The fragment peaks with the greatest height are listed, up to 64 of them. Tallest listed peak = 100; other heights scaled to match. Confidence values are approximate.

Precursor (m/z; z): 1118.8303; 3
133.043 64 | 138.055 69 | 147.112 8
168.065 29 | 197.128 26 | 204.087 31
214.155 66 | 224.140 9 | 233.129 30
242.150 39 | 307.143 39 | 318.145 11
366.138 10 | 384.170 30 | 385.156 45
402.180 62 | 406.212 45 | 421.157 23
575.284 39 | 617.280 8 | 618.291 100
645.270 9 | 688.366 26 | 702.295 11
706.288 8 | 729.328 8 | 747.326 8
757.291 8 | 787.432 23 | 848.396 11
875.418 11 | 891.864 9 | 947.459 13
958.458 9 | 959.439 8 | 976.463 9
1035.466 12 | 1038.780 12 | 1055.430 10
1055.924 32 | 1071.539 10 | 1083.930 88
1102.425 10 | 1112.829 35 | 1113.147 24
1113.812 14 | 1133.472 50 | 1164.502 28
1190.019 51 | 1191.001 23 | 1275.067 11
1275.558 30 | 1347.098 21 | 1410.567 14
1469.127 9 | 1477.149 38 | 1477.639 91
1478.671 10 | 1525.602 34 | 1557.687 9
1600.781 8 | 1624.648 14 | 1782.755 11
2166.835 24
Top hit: QIC[Carbamidomethyl]PYGSGIIVGPDDSAVDMDEC[Carbamidomethyl]KEPDVC[Carbamidomethyl]K
Certainty: almost certain
PTMs: carbamidomethylation on C3, carbamidomethylation on C23 and carbamidomethylation on C29 | Intensity explained: 75% | Protein: Fibrillin-1 (FBN1, P35555) | Location: 2109-2138 | Species: Homo sapiens | Neutral mass: 3353.469 Da | Order not fixed by the main ion series: Q1-I2, P4-Y5, G6-S7, G8-I9, P13-D15, S16-A17, M20-D21, P26-D27
Interpreted peaks:
133.043 64 imm(C(cam)) | 138.055 69 ? | 147.112 8 y1
168.065 29 ? | 197.128 26 ? | 204.087 31 ?
214.155 66 a2 | 224.140 9 b2-H2O | 233.129 30 ?
242.150 39 b2 | 307.143 39 y2 | 318.145 11 internal-PYG
366.138 10 ? | 384.170 30 b3-H2O | 385.156 45 b3-NH3
402.180 62 b3 | 406.212 45 y3 | 421.157 23 internal-C[Carbamidomethyl]PY
575.284 39 internal-PYGSGI | 617.280 8 ? | 618.291 100 y5
645.270 9 b5-NH3 | 688.366 26 ? | 702.295 11 b6-NH3
706.288 8 ? | 729.328 8 y6-H2O | 747.326 8 y6
757.291 8 ? | 787.432 23 ? | 848.396 11 ?
875.418 11 y7 | 891.864 9 y15^2+ | 947.459 13 ?
958.458 9 b9-H2O | 959.439 8 b9-NH3 | 976.463 9 b9
1035.466 12 y8 | 1038.780 12 ? | 1055.430 10 y18^2+
1055.924 32 ? | 1071.539 10 b10-H2O | 1083.930 88 y19^2+
1102.425 10 ? | 1112.829 35 precursor-H2O^3+ | 1113.147 24 precursor-NH3^3+
1113.812 14 ? | 1133.472 50 y20^2+ | 1164.502 28 y9
1190.019 51 y21^2+ | 1191.001 23 ? | 1275.067 11 y23^2+
1275.558 30 y23^2+ isotope | 1347.098 21 y25^2+ | 1410.567 14 y11
1469.127 9 ? | 1477.149 38 y27^2+ | 1477.639 91 y27^2+ isotope
1478.671 10 ? | 1525.602 34 y12 | 1557.687 9 ?
1600.781 8 ? | 1624.648 14 y13 | 1782.755 11 y15
2166.835 24 y19

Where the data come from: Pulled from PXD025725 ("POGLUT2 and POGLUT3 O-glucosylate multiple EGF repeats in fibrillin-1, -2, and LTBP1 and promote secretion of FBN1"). The specimen is from Homo sapiens. The study maps O-glucosylation of EGF repeats on fibrillin-1, fibrillin-2 and LTBP1 by the O-glucosyltransferases POGLUT2 and POGLUT3. Endogenous FBN1 immunoprecipitated from primary dermal fibroblast medium and recombinant protein fragments expressed in wild-type or POGLUT2/3 double-knockout HEK293T cells were digested and analysed by LC-MS/MS to find and quantify modified peptides. The sample: strain: HEK293T; material: recombinant protein purified from conditioned medium; genotype: wild type; protein: FBN1 C-terminal fragment. For digestion, trypsin was used. The peptide ions were fragmented by HCD; the mass spectrometer was Q Exactive.